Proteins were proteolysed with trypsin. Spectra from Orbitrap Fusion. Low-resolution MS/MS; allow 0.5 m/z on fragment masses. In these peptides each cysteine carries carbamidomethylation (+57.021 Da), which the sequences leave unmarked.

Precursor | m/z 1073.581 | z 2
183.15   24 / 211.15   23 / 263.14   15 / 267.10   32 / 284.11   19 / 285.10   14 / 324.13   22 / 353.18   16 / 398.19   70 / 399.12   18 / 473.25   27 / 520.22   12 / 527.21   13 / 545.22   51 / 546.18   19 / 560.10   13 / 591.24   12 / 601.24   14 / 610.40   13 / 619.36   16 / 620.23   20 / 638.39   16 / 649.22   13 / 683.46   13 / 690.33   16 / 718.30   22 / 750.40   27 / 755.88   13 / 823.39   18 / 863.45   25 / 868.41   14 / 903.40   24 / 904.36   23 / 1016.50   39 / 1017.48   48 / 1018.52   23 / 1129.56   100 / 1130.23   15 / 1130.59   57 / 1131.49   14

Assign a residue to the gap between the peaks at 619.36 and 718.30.
The two peaks differ by 98.94; this matches valine (V), residue mass 99.07.

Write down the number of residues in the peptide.
Peptide length = 19 residues.

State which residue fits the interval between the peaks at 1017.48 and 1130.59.
Difference 113.11, in line with leucine or isoleucine (L/I) (residue mass 113.08).

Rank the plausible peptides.
1) HEPVGVVGQIIPWNFPLLM (confident, 99%)

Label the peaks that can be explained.
263.14 y2 | 267.10 b2 | 473.25 y4 | 520.22 b5 | 591.24 a6 | 601.24 b6-H2O | 619.36 b6 | 620.23 y5 | 690.33 a7 | 718.30 b7 | 903.40 b9 | 1016.50 b10 | 1017.48 y8 | 1018.52 y8 13C | 1129.56 b11 | 1130.59 y9 | 1131.49 y9 13C